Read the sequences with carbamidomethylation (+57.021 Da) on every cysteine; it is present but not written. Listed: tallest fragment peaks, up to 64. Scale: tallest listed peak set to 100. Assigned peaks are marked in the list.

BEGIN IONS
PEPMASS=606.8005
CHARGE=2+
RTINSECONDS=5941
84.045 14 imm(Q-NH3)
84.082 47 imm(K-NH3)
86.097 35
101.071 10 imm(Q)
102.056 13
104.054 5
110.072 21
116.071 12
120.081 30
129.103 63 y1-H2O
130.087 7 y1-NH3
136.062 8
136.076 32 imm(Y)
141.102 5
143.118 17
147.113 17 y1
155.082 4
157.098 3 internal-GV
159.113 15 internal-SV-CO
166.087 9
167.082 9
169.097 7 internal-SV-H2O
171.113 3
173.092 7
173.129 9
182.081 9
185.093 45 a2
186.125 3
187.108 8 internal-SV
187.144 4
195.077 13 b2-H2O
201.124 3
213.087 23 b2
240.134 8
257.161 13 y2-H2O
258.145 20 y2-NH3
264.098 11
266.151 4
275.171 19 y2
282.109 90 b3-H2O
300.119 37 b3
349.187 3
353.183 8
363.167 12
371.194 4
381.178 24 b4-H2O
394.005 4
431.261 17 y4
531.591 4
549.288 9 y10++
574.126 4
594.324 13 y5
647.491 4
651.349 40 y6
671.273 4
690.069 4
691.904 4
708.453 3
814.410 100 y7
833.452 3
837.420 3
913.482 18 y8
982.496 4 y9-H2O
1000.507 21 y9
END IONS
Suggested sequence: DPSVYGYGVQK
Match probability: 0.99
Calculated mass: 1211.5823 Da; Mass error: +3.5 ppm; Share of listed intensity explained: 71%; Measured neutral mass: 1211.586 Da; Residues whose order the peaks leave open: G8-V9

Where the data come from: Taxon: Homo sapiens. The study asks whether the DNA methyltransferase inhibitor decitabine (5-aza-2'-deoxycytidine) induces presentation of new HLA peptides, especially from cancer/testis antigens, in three human glioblastoma cell lines. HLA peptidomes of treated and untreated cells were analysed by LC-MS/MS alongside transcriptomes and proteomes. Sample details: material: glioblastoma cell line cells. Method used for fragmentation: HCD.